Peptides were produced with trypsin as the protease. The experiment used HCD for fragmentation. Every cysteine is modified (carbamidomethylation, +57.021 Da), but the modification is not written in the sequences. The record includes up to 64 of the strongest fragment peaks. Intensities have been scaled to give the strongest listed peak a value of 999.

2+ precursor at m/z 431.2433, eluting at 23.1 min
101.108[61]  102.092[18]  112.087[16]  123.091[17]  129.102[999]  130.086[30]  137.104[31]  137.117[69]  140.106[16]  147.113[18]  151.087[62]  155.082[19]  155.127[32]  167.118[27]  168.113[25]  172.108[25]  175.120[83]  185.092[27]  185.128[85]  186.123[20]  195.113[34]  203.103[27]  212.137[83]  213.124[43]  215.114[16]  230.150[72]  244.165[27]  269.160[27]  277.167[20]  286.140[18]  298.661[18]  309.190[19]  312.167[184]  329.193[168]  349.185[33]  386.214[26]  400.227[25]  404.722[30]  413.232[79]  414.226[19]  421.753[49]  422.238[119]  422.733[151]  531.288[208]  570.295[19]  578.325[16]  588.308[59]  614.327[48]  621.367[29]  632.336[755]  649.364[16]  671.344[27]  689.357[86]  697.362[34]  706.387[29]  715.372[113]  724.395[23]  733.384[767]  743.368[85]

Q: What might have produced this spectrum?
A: KTTTTPGR
Confidence: 99%

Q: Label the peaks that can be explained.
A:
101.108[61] [a(1)]  102.092[18] [?]  112.087[16] [imm R-NH3]  123.091[17] [?]  129.102[999] [?]  130.086[30] [?]  137.104[31] [?]  137.117[69] [?]  140.106[16] [?]  147.113[18] [?]  151.087[62] [?]  155.082[19] [PG internal]  155.127[32] [?]  167.118[27] [?]  168.113[25] [?]  172.108[25] [?]  175.120[83] [y(1)]  185.092[27] [TT-H2O internal]  185.128[85] [?]  186.123[20] [?]  195.113[34] [?]  203.103[27] [TT internal]  212.137[83] [b(2)-H2O]  213.124[43] [b(2)-NH3]  215.114[16] [y(2)-NH3]  230.150[72] [b(2)]  244.165[27] [?]  269.160[27] [?]  277.167[20] [?]  286.140[18] [?]  298.661[18] [?]  309.190[19] [?]  312.167[184] [y(3)-NH3]  329.193[168] [y(3)]  349.185[33] [?]  386.214[26] [?]  400.227[25] [?]  404.722[30] [?]  413.232[79] [?]  414.226[19] [?]  421.753[49] [?]  422.238[119] [prec-H2O(2+)]  422.733[151] [prec-NH3(2+)]  531.288[208] [y(5)]  570.295[19] [?]  578.325[16] [?]  588.308[59] [?]  614.327[48] [y(6)-H2O]  621.367[29] [?]  632.336[755] [y(6)]  649.364[16] [?]  671.344[27] [?]  689.357[86] [?]  697.362[34] [?]  706.387[29] [?]  715.372[113] [y(7)-H2O]  724.395[23] [?]  733.384[767] [y(7)]  743.368[85] [?]

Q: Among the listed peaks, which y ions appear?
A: y1, y3, y5, y6 and y7.

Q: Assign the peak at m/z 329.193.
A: The identity of the m/z 329.193 peak is y(3): the last 3 residues (PGR), charge 1+.

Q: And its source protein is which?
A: High mobility group protein HMG-I/HMG-Y (HMGA1, P17096), residues 74 to 81.

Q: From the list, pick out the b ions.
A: b2.